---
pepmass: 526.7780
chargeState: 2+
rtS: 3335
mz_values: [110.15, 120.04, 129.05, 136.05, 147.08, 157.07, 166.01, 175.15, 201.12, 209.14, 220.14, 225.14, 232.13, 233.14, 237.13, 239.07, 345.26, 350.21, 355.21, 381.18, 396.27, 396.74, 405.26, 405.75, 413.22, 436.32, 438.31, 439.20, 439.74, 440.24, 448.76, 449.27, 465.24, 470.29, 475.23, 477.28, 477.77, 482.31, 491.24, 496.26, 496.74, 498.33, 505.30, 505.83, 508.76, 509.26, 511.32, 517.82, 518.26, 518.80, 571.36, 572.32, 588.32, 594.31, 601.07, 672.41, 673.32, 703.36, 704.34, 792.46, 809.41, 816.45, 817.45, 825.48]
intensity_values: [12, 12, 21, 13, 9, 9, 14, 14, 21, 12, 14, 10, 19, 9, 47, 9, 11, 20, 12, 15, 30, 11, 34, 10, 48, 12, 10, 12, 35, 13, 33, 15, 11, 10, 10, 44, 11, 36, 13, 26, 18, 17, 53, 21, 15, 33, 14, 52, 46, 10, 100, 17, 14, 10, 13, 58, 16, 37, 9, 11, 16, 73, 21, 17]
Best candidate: [+43.0058]-LSHTPELGR [0.75] / VHIDIGADGR [0.05]
Observed mass: 1051.541 Da
Fragment ions (best match):
571.36 y5
672.41 y6
517.82 precursor-H2O++
482.31 b4
439.74 b8++ or y8-H2O++
405.26 y7++
448.76 y8++
129.05 a1
232.13 y2
572.32 y5 M+1
809.41 y7
673.32 y6 M+1
381.18 b3
175.15 y1
110.15 imm H
792.46 y7-NH3
345.26 y3
157.07 b1

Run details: Species of origin: Homo sapiens. Proteolysis was carried out with trypsin. For these measurements the instrument was Orbitrap Fusion Lumos and fragmentation was done by HCD. Fragment tolerance: 0.5 m/z.